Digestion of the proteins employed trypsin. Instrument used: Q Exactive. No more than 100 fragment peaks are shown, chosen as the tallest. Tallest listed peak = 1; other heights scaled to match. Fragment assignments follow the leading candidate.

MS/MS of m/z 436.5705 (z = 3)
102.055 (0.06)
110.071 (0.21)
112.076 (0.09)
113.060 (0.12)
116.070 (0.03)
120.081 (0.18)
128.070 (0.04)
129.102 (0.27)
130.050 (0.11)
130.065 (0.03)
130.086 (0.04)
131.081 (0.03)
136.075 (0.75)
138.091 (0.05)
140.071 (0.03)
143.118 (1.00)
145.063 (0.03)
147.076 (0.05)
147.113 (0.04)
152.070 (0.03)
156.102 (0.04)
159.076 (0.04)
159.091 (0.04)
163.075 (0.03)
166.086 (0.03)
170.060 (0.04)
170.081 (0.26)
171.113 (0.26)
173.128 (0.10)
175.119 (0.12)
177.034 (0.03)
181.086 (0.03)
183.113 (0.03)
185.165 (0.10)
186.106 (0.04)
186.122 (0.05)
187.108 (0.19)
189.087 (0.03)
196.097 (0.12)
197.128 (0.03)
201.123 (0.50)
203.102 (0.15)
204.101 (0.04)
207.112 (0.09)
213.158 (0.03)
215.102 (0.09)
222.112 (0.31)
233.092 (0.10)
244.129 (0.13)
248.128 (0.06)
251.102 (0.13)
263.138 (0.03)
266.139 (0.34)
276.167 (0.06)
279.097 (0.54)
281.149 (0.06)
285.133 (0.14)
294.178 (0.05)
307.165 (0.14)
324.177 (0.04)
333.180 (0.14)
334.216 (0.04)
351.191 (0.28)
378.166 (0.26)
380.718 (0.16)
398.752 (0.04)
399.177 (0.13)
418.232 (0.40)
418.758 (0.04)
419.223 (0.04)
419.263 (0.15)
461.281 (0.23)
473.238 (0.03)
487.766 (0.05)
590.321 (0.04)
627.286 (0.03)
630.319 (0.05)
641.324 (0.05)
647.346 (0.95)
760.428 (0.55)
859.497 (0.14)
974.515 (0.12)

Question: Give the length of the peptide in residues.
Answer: 12 residues.

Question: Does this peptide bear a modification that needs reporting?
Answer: No, there is none to report.

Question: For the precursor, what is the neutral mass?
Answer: From (m/z − 1.00728) × 3 we get 1306.690 Da.

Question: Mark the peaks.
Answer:
E immonium 102.055
Y immonium 136.075
a2 143.118
b2 171.113
y1 175.119
y2 276.167
y6²⁺ 324.177
int VYD 378.166
y7²⁺ 380.718
y4 461.281
y9²⁺ 487.766
y5 590.321
y6-NH3 630.319
y6 647.346
y7 760.428
y8 859.497

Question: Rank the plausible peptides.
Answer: AVYDVIGEGKTR - 0.99

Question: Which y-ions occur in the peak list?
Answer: y1, y2, y4, y5, y6, y7, y8 and y9.

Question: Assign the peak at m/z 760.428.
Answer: Ion: y7. m/z: 760.428. Corresponds to the last 7 residues (IGEGKTR), charge 1+.

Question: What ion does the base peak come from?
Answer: The peak at m/z 143.118 comes from a2, that is, the first 2 residues (AV), charge 1+, minus CO.

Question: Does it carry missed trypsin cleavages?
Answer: n = 1; after K10.